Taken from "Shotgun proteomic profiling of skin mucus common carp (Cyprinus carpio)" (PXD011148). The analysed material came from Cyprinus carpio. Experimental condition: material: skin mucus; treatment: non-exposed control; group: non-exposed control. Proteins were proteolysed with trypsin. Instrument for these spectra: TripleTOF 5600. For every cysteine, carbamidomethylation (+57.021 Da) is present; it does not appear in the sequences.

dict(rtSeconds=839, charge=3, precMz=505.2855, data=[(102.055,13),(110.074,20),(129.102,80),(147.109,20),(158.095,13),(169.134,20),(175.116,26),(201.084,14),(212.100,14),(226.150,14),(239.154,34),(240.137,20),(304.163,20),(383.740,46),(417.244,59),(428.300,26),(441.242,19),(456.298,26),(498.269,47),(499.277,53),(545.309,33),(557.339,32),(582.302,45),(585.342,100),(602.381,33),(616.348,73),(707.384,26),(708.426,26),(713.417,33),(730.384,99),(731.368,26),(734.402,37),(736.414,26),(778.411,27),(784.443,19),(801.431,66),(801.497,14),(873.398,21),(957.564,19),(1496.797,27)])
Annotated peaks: immonium E = 102.055, y1-NH3 = 158.095, y1 = 175.116, b2-NH3 = 239.154, y2 = 304.163, b7-H2O^2+ = 383.740, y3 = 417.244, a4 = 428.300, b8-NH3^2+ = 441.242, b4 = 456.298, precursor-H2O^3+ = 499.277, y4 = 545.309, b5 = 585.342, y5 = 616.348, b6 = 713.417, y6 = 730.384, y7 = 801.431
ID: VRSLEKANAQLER [99%]
Mods: none
Formula: C63H112N22O21
Theoretical neutral mass: 1512.8372 Da
Precursor mass error: -1.7 ppm
Share of listed intensity explained: 54%
Taxon: Cyprinus carpio
Neutral mass: 1512.835 Da
Order not shown by the fragments: V1-L4